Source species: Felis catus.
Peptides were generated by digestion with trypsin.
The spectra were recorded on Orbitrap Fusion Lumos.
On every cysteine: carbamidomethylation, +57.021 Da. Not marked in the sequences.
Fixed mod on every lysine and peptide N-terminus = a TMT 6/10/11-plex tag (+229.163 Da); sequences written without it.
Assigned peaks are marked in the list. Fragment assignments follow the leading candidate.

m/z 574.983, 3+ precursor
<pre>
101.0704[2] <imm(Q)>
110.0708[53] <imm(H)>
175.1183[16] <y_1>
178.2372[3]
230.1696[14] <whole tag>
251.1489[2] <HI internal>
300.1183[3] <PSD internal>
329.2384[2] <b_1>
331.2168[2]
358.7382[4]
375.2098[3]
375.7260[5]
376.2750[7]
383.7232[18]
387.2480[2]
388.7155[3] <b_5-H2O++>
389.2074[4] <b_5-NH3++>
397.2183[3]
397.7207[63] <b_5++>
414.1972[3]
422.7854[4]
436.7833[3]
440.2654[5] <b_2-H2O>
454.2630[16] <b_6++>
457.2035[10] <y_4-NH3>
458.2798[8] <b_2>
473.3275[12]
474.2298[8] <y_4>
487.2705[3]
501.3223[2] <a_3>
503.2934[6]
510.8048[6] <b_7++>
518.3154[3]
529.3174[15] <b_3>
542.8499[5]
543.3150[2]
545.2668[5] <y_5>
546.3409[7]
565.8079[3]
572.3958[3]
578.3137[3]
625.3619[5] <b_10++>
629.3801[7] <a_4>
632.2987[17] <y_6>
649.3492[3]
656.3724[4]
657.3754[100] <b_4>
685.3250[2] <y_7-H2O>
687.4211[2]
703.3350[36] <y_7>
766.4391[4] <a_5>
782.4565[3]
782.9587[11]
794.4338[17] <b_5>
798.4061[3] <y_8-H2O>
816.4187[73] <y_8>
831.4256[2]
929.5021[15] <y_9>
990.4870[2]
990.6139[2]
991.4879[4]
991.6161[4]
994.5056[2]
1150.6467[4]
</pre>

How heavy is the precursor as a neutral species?
1721.927 Da, obtained as 3 × (m/z − 1.00728).

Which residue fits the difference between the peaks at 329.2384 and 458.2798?
Difference 129.0414, in line with glutamate (E) (residue mass 129.0426).

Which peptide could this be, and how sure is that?
VEAQHILASAPSDR, probability 99%

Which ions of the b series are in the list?
b1, b2, b3, b4, b5, b6, b7 and b10.

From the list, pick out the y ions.
y1, y4, y5, y6, y7, y8 and y9.

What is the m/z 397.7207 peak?
What appears at m/z 397.7207 is b_5++, namely the first 5 residues (VEAQH), charge 2+.